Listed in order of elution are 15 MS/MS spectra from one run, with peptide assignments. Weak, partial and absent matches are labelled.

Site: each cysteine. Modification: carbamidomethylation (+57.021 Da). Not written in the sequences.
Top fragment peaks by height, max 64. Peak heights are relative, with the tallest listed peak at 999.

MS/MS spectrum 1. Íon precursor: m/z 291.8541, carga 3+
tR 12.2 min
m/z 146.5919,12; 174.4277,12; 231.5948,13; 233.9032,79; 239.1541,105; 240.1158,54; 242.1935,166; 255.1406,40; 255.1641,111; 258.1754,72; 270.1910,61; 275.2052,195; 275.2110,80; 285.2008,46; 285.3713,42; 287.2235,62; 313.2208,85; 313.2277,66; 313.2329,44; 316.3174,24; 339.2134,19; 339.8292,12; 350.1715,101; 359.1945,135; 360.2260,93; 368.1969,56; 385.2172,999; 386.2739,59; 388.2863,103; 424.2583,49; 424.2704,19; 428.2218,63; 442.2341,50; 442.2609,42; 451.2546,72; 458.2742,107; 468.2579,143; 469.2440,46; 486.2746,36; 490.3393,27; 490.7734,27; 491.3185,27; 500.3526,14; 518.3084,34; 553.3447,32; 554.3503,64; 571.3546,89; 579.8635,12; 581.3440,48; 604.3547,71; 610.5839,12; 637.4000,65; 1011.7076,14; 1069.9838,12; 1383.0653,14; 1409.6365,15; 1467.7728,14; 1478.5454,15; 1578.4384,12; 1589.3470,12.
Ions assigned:
275.2052	y2
388.2863	y3
604.3547	y5
270.1910	b2
385.2172	b3
486.2746	b4
258.1754	y2-NH3
368.1969	b3-NH3
468.2579	b4-H2O
469.2440	b4-NH3
581.3440	b5-H2O
242.1935	a2
Shortlist:
- RIDTLKK (more likely than not)

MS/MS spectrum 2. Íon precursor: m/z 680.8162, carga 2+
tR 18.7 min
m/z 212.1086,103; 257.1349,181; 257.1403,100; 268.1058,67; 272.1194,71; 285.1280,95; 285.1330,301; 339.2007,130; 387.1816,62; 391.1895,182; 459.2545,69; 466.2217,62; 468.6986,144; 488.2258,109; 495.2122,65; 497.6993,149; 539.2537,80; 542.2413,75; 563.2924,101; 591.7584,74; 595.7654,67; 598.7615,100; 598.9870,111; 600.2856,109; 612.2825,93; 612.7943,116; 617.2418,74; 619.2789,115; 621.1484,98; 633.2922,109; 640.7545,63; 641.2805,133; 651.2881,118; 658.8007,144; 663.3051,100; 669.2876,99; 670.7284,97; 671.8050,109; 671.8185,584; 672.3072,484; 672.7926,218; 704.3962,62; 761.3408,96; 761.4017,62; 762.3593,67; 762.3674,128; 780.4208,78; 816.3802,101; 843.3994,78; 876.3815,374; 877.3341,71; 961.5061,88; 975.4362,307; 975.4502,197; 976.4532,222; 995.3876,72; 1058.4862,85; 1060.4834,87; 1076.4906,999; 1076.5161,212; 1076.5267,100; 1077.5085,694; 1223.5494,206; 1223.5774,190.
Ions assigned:
391.1895	y3
633.2922	y5
761.3408	y6
876.3815	y7
975.4502	y8
488.2258	y8^2
1076.4906	y9
1223.5774	y10
612.2825	y10^2
285.1330	b2
600.2856	b5
1058.4862	y9-H2O
257.1403	a2
671.8050	p-H2O^2
672.3072	p-NH3^2
976.4532	y8 M+1
Shortlist:
- HFTVDQNQESR (almost certain)

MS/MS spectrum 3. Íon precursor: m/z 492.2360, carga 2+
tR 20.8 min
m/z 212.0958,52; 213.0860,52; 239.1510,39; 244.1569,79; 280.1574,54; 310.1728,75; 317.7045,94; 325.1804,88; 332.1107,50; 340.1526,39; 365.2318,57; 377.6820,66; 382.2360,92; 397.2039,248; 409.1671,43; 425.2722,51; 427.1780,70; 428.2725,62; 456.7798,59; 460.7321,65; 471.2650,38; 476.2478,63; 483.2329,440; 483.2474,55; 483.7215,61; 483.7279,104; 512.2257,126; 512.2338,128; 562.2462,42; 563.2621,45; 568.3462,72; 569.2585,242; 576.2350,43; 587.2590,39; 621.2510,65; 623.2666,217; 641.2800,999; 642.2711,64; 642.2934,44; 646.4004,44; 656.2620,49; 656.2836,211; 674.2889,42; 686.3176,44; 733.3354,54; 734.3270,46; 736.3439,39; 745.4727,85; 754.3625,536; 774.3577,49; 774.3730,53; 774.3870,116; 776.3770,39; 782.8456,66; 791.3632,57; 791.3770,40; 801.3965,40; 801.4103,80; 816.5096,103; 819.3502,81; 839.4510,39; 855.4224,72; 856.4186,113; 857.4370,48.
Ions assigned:
310.1728	y2
397.2039	y3
512.2338	y4
641.2800	y5
754.3625	y6
377.6820	y6^2
855.4224	y7
587.2590	b5
674.2889	b6
623.2666	y5-H2O
736.3439	y6-H2O
213.0860	b2-NH3
325.1804	b3-H2O
569.2585	b5-H2O
656.2836	b6-H2O
819.3502	b7-H2O
483.2329	p-H2O^2
483.7215	p-NH3^2
Shortlist:
- QTIEDSYK (almost certain)

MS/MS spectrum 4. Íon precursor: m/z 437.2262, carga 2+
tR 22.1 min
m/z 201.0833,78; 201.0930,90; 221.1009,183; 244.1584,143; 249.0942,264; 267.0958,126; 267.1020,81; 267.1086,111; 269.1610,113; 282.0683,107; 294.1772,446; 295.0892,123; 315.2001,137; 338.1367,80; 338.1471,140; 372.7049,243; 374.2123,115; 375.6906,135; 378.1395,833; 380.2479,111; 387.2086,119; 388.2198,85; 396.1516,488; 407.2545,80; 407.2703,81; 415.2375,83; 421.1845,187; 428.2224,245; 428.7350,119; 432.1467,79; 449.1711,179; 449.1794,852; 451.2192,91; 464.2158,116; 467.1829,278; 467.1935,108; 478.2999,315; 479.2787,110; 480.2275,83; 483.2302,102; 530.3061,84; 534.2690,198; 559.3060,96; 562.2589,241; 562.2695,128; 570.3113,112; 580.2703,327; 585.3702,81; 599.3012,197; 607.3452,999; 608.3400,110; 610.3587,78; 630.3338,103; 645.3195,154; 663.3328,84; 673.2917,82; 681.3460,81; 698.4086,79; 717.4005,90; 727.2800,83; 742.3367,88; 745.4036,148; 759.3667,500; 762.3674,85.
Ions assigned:
294.1772	y2
407.2703	y3
478.2999	y4
607.3452	y5
372.7049	y6^2
267.1086	b2
396.1516	b3
467.1935	b4
580.2703	b5
249.0942	b2-H2O
378.1395	b3-H2O
449.1794	b4-H2O
562.2589	b5-H2O
428.2224	p-H2O^2
338.1471	int HEA
Shortlist:
- EHEALFK (almost certain)

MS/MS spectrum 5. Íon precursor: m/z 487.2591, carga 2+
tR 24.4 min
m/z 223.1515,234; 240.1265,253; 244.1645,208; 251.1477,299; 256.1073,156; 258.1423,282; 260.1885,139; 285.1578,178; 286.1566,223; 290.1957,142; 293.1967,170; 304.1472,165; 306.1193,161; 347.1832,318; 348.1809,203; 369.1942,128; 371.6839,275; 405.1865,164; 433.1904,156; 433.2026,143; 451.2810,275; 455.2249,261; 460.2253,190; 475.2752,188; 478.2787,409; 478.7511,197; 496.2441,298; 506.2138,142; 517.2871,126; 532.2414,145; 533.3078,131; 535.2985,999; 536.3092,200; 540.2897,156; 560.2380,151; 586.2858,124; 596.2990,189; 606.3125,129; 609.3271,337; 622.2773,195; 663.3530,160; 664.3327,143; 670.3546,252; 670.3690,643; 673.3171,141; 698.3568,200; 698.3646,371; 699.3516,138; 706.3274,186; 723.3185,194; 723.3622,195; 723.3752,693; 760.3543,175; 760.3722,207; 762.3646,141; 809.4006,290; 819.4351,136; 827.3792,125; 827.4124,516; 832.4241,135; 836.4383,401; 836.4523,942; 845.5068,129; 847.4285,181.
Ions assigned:
496.2441	y4
609.3271	y5
723.3622	y6
836.4523	y7
251.1477	b2
478.2787	b4
535.2985	b5
698.3646	b6
827.4124	b7
258.1423	y2-H2O
706.3274	y6-NH3
819.4351	y7-NH3
347.1832	b3-H2O
517.2871	b5-H2O
809.4006	b7-H2O
223.1515	a2
670.3690	a6
478.7511	p-NH3^2
285.1578	int NLG
Shortlist:
- HLNLGYEK (almost certain)

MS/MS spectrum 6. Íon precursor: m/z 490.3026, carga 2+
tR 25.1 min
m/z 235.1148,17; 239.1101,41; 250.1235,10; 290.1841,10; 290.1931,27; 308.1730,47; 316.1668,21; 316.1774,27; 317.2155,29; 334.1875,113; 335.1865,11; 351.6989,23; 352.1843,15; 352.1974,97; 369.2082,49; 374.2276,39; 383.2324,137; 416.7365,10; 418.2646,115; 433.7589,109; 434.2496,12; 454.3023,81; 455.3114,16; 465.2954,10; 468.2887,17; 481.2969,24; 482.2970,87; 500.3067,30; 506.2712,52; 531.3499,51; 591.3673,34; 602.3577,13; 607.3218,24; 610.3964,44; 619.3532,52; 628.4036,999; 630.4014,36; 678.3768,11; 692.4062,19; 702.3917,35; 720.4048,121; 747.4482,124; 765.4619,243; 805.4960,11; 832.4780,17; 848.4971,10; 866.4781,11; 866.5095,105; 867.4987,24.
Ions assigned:
317.2155	y3
418.2646	y4
531.3499	y5
628.4036	y6
765.4619	y7
383.2324	y7^2
866.5095	y8
433.7589	y8^2
352.1974	b3
720.4048	b7
610.3964	y6-H2O
747.4482	y7-H2O
374.2276	y7-H2O^2
848.4971	y8-H2O
334.1875	b3-H2O
702.3917	b7-H2O
351.6989	b7-H2O^2
692.4062	a7
481.2969	p-H2O^2
482.2970	int PLTGL
Shortlist:
- ITHPLTGLK (almost certain)

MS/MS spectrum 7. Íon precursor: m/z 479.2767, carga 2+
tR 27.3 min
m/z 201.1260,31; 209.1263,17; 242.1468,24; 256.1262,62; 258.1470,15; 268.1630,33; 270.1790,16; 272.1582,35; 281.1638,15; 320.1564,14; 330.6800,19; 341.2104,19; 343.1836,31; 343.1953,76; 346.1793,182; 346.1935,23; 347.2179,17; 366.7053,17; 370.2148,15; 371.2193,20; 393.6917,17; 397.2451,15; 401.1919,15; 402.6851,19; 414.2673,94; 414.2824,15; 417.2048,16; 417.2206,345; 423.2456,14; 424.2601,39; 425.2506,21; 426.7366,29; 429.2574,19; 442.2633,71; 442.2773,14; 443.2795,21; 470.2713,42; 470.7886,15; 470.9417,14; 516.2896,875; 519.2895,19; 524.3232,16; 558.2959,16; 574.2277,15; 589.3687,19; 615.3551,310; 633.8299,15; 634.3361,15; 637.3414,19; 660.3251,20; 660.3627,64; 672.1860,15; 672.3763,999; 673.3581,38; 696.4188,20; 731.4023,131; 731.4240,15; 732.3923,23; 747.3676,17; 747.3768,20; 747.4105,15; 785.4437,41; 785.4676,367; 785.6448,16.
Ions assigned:
346.1793	y4
417.2206	y5
516.2896	y6
615.3551	y7
672.3763	y8
785.4676	y9
343.1953	b4
442.2633	b5
268.1630	b3-H2O
424.2601	b5-H2O
414.2673	a5
470.2713	p-H2O^2
270.1790	int LGV
272.1582	int TLG
Shortlist:
- ATLGVVAGGGR (almost certain)

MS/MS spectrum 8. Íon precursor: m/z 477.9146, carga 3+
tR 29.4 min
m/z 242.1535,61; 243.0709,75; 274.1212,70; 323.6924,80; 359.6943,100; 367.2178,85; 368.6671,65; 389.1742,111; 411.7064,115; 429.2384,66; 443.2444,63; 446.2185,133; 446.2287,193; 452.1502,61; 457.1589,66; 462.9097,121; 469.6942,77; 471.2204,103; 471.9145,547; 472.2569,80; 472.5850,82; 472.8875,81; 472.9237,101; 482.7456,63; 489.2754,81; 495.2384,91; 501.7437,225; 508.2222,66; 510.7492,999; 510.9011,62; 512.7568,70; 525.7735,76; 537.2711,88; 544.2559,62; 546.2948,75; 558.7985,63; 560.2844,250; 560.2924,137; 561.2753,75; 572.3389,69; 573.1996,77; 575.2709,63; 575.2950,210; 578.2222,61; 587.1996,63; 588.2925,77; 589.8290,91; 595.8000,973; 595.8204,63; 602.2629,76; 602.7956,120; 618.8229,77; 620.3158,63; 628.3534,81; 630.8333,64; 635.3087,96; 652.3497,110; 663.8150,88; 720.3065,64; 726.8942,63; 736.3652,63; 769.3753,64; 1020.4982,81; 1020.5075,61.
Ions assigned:
446.2287	y7^2
1020.4982	y8
510.7492	y8^2
560.2844	y9^2
595.8000	y10^2
652.3497	y11^2
242.1535	b2
628.3534	y5-NH3
501.7437	y8-H2O^2
620.3158	b11-H2O^2
471.9145	p-H2O^3
Shortlist:
- QLAVEMDNTVRR (highly likely)

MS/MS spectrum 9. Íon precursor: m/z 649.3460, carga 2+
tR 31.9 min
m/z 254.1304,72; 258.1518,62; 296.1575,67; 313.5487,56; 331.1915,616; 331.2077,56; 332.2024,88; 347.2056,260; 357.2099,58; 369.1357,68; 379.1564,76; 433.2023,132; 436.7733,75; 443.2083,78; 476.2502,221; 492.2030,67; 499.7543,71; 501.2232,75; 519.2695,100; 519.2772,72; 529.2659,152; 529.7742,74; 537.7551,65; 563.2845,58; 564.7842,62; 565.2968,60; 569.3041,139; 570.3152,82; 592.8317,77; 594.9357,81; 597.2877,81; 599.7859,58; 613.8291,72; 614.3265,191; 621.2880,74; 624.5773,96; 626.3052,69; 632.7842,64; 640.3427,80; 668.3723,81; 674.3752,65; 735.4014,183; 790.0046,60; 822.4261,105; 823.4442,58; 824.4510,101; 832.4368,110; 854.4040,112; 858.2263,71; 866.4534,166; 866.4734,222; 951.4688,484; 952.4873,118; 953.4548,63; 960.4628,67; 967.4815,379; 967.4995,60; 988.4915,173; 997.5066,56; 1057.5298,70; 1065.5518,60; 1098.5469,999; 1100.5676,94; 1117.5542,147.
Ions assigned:
331.1915	y3
735.4014	y7
822.4261	y8
951.4688	y9
1098.5469	y10
613.8291	y11^2
347.2056	b3
476.2502	b4
563.2845	b5
854.4040	b8
967.4815	b9
640.3427	p-H2O^2
Shortlist:
- AKFESSGFIPSK (almost certain)

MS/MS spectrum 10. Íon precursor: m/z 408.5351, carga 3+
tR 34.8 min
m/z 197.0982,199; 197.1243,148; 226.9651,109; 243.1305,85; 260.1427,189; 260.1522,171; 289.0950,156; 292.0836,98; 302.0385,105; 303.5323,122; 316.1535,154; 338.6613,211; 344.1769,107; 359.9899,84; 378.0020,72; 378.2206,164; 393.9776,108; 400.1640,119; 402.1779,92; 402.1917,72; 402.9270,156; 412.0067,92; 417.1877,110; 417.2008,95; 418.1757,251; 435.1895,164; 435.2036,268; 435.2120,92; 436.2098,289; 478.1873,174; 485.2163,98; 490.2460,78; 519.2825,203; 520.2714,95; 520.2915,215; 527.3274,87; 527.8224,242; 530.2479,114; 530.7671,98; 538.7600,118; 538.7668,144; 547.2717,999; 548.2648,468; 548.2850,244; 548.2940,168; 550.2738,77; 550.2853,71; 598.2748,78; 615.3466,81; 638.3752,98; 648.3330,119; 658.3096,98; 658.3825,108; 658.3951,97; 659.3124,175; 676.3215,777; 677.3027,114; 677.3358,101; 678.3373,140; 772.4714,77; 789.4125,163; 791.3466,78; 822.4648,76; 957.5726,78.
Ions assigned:
435.2036	y3
548.2850	y4
677.3358	y5
547.2717	b4
676.3215	b5
338.6613	b5^2
789.4125	b6
418.1757	y3-NH3
659.3124	y5-H2O
344.1769	b3-NH3
530.2479	b4-NH3
658.3096	b5-H2O
519.2825	a4
Shortlist:
- GRFWEICQK (highly likely)

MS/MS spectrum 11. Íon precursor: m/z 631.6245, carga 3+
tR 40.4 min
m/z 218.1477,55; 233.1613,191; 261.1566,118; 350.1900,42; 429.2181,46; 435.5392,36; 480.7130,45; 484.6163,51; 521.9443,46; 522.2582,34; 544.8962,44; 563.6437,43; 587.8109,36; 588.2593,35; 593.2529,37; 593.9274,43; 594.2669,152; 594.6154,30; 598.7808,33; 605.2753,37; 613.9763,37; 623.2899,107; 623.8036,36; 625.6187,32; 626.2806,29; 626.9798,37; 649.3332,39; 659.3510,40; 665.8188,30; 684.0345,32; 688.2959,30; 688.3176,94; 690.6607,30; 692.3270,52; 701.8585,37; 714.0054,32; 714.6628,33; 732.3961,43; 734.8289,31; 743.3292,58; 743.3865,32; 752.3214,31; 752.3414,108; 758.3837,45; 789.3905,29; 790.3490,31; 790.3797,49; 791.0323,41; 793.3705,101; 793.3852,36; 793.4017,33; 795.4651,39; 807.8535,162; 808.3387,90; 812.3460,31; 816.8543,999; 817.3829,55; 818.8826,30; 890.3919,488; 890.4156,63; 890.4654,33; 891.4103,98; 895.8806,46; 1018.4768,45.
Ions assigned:
218.1477	y2
593.2529	y5
692.3270	y6
793.3705	y7
522.2582	y9^2
623.2899	y11^2
752.3414	y13^2
816.8543	y14^2
890.3919	y15^2
593.9274	y15^3
261.1566	b2
743.3292	y13-H2O^2
807.8535	y14-H2O^2
808.3387	y14-NH3^2
233.1613	a2
625.6187	p-H2O^3
Shortlist:
- LFEEESDHITVEDMAK (almost certain)

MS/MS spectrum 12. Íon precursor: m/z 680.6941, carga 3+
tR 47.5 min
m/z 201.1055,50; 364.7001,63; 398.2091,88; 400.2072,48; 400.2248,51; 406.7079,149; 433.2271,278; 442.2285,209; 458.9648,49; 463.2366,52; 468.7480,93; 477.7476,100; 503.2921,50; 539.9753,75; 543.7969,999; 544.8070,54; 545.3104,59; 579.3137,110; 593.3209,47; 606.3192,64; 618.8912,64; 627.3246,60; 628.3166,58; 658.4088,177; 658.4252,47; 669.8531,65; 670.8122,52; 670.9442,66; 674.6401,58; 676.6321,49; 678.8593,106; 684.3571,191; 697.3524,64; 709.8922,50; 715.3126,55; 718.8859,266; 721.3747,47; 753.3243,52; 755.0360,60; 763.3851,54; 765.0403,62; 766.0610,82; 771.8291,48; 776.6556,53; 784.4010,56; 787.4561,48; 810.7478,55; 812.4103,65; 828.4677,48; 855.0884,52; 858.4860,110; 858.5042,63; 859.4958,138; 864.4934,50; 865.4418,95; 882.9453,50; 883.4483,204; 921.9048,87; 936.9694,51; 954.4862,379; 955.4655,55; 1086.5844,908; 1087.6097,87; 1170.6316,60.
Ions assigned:
658.4088	y6
787.4561	y7
858.4860	y8
1086.5844	y10
543.7969	y10^2
579.3137	y11^2
678.8593	y13^2
684.3571	b6
812.4103	b7
406.7079	b7^2
883.4483	b8
442.2285	b8^2
954.4862	b9
477.7476	b9^2
606.3192	y12-NH3^2
669.8531	y13-H2O^2
865.4418	b8-H2O
433.2271	b8-H2O^2
468.7480	b9-H2O^2
Shortlist:
- EKTDPLQAAPMAEGIVLEK (highly likely)

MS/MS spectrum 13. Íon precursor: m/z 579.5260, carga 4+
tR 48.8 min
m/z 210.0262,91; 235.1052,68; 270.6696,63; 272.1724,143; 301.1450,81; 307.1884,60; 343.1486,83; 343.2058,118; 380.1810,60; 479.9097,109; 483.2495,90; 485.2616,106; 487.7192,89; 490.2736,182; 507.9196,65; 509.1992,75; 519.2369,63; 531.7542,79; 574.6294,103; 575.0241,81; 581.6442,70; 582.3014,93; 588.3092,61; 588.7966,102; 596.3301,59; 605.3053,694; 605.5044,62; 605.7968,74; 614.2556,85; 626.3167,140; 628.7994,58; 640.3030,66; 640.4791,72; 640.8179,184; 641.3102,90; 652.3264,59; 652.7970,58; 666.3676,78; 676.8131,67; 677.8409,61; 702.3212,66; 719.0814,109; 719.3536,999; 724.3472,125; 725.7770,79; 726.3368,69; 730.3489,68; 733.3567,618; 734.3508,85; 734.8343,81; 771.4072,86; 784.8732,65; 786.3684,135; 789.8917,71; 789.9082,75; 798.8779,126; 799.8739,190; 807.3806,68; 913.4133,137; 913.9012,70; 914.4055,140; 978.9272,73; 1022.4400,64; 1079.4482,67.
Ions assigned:
272.1724	y2
343.2058	y3
490.2736	y4
605.3053	y5
719.3536	y6
786.3684	b7
733.3567	b13^2
798.8779	b14^2
913.4133	b16^2
702.3212	y6-NH3
724.3472	b13-H2O^2
575.0241	p-H2O^4
Shortlist:
- GAEERKDPLPDAWMNDFAPR (highly likely)

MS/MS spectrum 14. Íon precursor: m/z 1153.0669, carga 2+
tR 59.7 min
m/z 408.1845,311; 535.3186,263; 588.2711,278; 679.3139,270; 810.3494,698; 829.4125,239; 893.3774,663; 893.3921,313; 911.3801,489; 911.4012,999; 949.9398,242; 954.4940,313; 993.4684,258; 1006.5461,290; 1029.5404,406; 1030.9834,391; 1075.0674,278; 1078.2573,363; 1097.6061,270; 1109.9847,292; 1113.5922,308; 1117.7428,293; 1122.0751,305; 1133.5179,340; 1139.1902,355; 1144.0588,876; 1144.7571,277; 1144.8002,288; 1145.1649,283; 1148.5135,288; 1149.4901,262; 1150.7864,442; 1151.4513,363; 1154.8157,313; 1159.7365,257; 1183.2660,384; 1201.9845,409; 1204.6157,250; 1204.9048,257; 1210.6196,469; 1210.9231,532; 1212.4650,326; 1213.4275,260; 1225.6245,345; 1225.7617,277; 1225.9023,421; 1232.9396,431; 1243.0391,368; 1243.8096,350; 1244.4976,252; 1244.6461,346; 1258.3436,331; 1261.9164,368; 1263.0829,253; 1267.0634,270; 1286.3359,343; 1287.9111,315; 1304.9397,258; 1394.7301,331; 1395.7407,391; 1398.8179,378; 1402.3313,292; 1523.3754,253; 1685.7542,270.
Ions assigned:
535.3186	y4
1097.6061	y9
1394.7301	y12
993.4684	y18^2
679.3139	b7
810.3494	b8
911.4012	b9
893.3774	b9-H2O
1144.0588	p-H2O^2
1395.7407	y12 M+1
Shortlist:
- VGYSQGSMTPAEFNITSFIQK (highly likely)

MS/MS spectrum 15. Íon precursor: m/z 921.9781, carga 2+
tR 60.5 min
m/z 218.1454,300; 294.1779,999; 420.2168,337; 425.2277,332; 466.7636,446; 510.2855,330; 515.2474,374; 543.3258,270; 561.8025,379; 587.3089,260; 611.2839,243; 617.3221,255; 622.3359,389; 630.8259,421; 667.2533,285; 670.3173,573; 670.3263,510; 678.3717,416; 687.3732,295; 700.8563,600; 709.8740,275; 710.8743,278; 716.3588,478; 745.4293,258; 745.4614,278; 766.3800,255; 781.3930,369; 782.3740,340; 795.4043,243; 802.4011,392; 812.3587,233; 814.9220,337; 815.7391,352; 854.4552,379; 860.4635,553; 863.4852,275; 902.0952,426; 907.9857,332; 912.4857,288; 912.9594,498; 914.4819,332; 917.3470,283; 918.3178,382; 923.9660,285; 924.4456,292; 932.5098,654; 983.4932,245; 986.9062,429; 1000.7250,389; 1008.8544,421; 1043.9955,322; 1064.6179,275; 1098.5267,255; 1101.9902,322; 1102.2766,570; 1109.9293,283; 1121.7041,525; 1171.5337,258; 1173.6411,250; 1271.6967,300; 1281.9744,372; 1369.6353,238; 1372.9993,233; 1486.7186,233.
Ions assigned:
294.1779	y2
425.2277	y3
670.3263	y6
983.4932	y9
1098.5267	y10
745.4293	b6
860.4635	b7
1173.6411	b10
587.3089	b10^2
630.8259	b11^2
709.8740	b13^2
914.4819	b8-NH3
700.8563	b13-H2O^2
766.3800	b14-H2O^2
912.9594	p-H2O^2
Shortlist:
- RYQAILDALESASMFK (highly likely)

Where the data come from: The sample was prepared from Candidatus Lokiarchaeum ossiferum. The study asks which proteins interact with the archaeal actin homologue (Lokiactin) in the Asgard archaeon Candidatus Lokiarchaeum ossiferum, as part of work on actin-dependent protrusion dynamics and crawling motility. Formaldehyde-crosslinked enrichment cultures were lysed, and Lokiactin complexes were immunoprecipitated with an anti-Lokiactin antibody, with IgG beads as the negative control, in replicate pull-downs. Recorded for this sample: material: formaldehyde-crosslinked cell lysate; treatment: anti-Lokiactin antibody pull-down; extract: immunoprecipitation, on-bead digest. The enzyme used for digestion was trypsin. Acquisition instrument: timsTOF HT.